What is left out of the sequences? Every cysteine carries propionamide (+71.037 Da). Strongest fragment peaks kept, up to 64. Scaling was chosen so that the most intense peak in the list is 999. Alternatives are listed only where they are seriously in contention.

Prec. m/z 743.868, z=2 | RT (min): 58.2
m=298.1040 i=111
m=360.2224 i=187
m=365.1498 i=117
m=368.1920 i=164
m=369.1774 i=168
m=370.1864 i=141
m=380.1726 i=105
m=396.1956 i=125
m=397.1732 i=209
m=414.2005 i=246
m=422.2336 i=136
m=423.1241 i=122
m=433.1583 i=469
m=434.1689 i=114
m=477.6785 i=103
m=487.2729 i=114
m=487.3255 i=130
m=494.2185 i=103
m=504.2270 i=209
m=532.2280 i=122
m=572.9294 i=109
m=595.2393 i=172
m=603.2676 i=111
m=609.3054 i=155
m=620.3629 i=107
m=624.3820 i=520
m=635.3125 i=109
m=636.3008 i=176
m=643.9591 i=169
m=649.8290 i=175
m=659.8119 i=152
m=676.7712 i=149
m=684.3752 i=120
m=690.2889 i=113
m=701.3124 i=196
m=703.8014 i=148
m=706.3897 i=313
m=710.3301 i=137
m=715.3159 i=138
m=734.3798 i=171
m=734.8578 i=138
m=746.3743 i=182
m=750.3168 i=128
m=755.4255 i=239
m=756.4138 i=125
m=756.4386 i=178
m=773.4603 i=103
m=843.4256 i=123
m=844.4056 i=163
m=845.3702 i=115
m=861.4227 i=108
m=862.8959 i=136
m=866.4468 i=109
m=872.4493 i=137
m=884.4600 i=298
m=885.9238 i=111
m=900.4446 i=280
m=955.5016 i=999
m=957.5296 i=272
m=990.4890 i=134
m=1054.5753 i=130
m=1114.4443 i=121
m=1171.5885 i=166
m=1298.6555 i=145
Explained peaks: 487.33 (y4), 624.38 (y5 +H), 755.43 (y6 +M), 884.46 (y7 +E), 955.50 (y8 +A), 1054.58 (y9 +V), 1298.66 (y11 +ED), 649.83 (y11^2), 433.16 (b4), 532.23 (b5 +V), 603.27 (b6 +A), 1114.44 (b10), 866.45 (y7-H2O), 734.86 (precursor-H2O^2)
Proposed sequence: TSEDVAEMHNILK (very strong, 99%)
Molecular formula: C62H103N17O23S | Share of listed intensity explained: 33% | From protein: Phosphatidylinositol 5-phosphate 4-kinase type-2 alpha (PIP4K2A, P48426) | Protein positions: 148-160 | Species: Homo sapiens | Measured neutral mass: 1485.721 Da | Cleavage: one end was not made by the enzyme

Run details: The sample originates from Homo sapiens. Experimental condition: material: cerebral cortex; clinical group: chronic traumatic encephalopathy; extract: sarkosyl-insoluble fraction. The peptides come from proteins digested with trypsin. Instrument for these spectra: timsTOF Pro.